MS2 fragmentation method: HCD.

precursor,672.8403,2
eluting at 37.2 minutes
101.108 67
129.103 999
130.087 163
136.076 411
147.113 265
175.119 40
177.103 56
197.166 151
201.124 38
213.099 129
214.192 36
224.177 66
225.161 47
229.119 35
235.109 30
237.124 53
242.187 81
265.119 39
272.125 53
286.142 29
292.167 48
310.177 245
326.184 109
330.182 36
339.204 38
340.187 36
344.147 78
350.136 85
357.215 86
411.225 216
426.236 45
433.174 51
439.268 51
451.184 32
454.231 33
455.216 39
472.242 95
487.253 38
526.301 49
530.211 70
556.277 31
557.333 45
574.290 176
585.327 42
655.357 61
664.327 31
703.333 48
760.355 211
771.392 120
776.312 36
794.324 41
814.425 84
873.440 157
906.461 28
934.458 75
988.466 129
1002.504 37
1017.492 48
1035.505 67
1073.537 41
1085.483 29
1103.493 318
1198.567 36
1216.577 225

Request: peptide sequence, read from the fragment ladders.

The precursor ion (m/z 672.8403, charge 2+) has a neutral mass of 1343.666 Da.

y series, C-terminal residue first, counted from water plus a proton (19.018):
y1 147.113: +128.095 = K
y2 310.177: +163.064 = Y
y3 411.225: +101.048 = T
y4 574.290: +163.065 = Y
y5 703.333: +129.043 = E
y6 760.355: +57.022 = G
y7 873.440: +113.085 = L/I
y8 988.466: +115.026 = D
y9 1103.493: +115.027 = D
y10 1216.577: +113.084 = L/I
Final y -> MH+: 128.10 = K

In the b series, reading runs from the N-terminus and begins at a proton (1.007):
b2 242.187: +241.180 = a gap consistent with K + L/I
b3 357.215: +115.028 = D
b4 472.242: +115.027 = D
b5 585.327: +113.085 = L/I
b ion 771.392: +186.065 = a gap consistent with W, or A + D, or E + G
b ion 934.458: +163.066 = Y
b ion 1035.505: +101.047 = T
b ion 1198.567: +163.062 = Y
Gap from the last b ion to MH+ - H2O: 128.10 = K

The matched sequence, KLDDIGEYTYK, has a theoretical mass of 1343.661 Da. The masses do not tell L from I, so that choice is not read from the ladders.

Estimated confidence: very strong, 99%
Peaks accounted for:
mz,ion
101.11,a1
129.10,y1-18
130.09,y1-17
136.08,immonium Y
147.11,y1
201.12,internal LD-28
214.19,a2
224.18,b2-18
225.16,b2-17
229.12,internal LD
237.12,internal YT-28
242.19,b2
265.12,internal YT
286.14,internal DIG
292.17,y2-18
310.18,y2
339.20,b3-18
340.19,b3-17
344.15,internal LDD
350.14,internal GEY
357.22,b3
411.23,y3
451.18,internal GEYT
454.23,b4-18
455.22,b4-17
472.24,b4
556.28,y4-18
557.33,a5
574.29,y4
585.33,b5
664.33,precursor-17^2+
703.33,y5
760.36,y6
771.39,b7
873.44,y7
906.46,a8
934.46,b8
988.47,y8
1017.49,b9-18
1035.51,b9
1085.48,y9-18
1103.49,y9
1198.57,b10
1216.58,y10